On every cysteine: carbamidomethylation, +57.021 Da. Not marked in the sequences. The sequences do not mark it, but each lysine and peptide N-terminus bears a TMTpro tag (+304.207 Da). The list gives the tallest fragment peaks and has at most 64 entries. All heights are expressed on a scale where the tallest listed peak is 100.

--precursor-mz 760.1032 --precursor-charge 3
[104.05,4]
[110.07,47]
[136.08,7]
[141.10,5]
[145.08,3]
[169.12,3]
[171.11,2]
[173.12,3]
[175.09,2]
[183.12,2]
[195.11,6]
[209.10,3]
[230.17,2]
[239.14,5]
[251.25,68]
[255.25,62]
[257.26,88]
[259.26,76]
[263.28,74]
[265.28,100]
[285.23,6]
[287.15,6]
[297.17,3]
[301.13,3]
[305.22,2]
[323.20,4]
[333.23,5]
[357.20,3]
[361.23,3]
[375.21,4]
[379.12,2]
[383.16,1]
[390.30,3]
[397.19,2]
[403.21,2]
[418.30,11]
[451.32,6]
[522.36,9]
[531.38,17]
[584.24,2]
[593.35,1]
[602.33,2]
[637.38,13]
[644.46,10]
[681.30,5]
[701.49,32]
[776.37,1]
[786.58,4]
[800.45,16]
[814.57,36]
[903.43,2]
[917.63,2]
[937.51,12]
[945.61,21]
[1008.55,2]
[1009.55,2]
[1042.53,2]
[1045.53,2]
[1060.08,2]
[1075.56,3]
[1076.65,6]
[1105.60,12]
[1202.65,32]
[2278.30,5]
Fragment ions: 451.32 (y1 +K) | 522.36 (y2 +A) | 637.38 (y3 +D) | 800.45 (y4 +Y) | 937.51 (y5 +H) | 1008.55 (y6 +A) | 1105.60 (y7 +P) | 1202.65 (y8 +P) | 418.30 (b1 +L) | 531.38 (b2 +I) | 644.46 (b3 +L) | 701.49 (b4 +G) | 814.57 (b5 +L) | 945.61 (b6 +M) | 1076.65 (b7 +M) | 390.30 (a1) | 786.58 (a5) | 2278.30 (p) | 397.19 (internal MPPA) | 403.21 (internal PPAH) | 584.24 (internal PAHYD) | 681.30 (internal PPAHYD) | 104.05 (M immonium) | 110.07 (H immonium) | 1009.55 (y6 M+1)
Sequences that fit:
1. LILGLMMPPAHYDAK, firm
Modifications: only the fixed ones
Elemental formula: C93[13C]14H174N20[15N]4O25S2
Monoisotopic mass: 2277.2874 Da
Mass error: +0.1 ppm
Bond coverage: 14 of 14
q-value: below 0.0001
Residues the ladder does not order: none

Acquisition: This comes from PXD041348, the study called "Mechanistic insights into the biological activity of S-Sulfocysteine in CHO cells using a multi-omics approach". The sample was prepared from Cricetulus griseus. Conditions of this sample: run type: fraction series; strain: CHO-K1 GS; material: cells; extract: tryptic peptides, high pH reversed-phase fraction; fraction: fraction 4. The digestion used trypsin. Tandem mass spectra were obtained on timsTOF Pro.